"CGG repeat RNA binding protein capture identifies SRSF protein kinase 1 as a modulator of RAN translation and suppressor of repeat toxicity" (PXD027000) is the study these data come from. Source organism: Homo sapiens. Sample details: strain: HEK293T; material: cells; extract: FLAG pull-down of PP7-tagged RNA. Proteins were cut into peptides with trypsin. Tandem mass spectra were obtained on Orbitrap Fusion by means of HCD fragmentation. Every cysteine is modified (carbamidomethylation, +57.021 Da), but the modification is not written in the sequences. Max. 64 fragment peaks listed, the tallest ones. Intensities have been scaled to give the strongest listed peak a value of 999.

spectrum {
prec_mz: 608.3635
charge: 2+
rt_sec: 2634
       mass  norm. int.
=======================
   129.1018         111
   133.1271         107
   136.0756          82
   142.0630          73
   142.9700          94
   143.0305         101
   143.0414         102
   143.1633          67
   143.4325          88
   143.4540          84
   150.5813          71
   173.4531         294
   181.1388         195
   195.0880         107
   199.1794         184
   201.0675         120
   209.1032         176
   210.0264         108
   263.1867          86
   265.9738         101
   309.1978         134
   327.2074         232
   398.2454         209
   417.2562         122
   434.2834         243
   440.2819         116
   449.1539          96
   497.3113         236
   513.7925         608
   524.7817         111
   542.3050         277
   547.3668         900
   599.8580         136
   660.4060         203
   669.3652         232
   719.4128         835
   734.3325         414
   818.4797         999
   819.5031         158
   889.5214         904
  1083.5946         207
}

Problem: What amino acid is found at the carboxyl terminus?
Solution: It is arginine (R).

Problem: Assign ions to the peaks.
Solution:
181.14 → y1
434.28 → y4
547.37 → y5
719.41 → y7
818.48 → y8
889.52 → y9
513.79 → y10 2+
1083.59 → y11
542.31 → y11 2+
327.21 → b3
398.25 → b4
497.31 → b5
669.37 → b7
417.26 → y4-NH3
309.20 → b3-H2O
599.86 → precursor-NH3 2+
195.09 → internal-GH
209.10 → internal-HA

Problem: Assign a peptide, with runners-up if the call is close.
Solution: K[+4.0251]GHAVGDIPGVR[+6.0201]
Est. probability: 99%
Lower-ranked matches: none

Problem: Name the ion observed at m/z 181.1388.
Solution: For m/z 181.1388, the assignment is y1: the last residue (R), charge 1+.